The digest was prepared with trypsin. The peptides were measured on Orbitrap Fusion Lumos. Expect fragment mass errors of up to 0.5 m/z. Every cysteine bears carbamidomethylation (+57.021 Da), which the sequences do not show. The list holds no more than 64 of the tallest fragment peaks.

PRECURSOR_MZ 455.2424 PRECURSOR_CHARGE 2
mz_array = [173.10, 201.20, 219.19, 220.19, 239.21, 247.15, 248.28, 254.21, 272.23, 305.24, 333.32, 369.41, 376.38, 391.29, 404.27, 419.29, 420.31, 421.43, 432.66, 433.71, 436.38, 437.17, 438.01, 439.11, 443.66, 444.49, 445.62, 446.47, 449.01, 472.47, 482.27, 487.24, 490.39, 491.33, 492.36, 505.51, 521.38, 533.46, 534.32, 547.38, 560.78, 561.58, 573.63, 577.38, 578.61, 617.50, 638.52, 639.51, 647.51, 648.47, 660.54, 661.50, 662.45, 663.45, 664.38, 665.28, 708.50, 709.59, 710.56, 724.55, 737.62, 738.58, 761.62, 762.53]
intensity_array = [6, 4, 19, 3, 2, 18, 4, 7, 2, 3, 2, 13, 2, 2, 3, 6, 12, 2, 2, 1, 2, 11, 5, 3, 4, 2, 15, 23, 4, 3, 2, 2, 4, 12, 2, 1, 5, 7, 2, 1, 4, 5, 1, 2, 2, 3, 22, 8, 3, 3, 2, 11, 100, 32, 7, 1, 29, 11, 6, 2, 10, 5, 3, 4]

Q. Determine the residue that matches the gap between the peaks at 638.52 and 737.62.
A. The gap equals 99.10 and corresponds to valine (V), which has a residue mass of 99.07.

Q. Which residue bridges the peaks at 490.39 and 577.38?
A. Observed difference: 86.99. Matching residue: serine (S). Residue mass: 87.03.

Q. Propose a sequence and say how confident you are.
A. ATVFASTGR (confidence 99%)

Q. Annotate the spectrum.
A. 173.10 b2, 254.21 b3-H2O, 369.41 y7²⁺, 419.29 b4, 420.31 y4, 421.43 y4 13C, 446.47 p-H2O²⁺, 490.39 b5, 491.33 y5, 492.36 y5 13C, 577.38 b6, 638.52 y6, 639.51 y6 13C, 737.62 y7, 738.58 y7 13C

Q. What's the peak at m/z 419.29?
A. The signal at m/z 419.29 corresponds to b4, namely the first 4 residues (ATVF), charge 1+.

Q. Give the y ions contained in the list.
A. y4, y5, y6 and y7.

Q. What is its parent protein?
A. Agglutinin domain-containing protein (SELMODRAFT_414355, D8RSG8), residues 419 to 427; the same sequence is also encoded elsewhere (other genes: 1).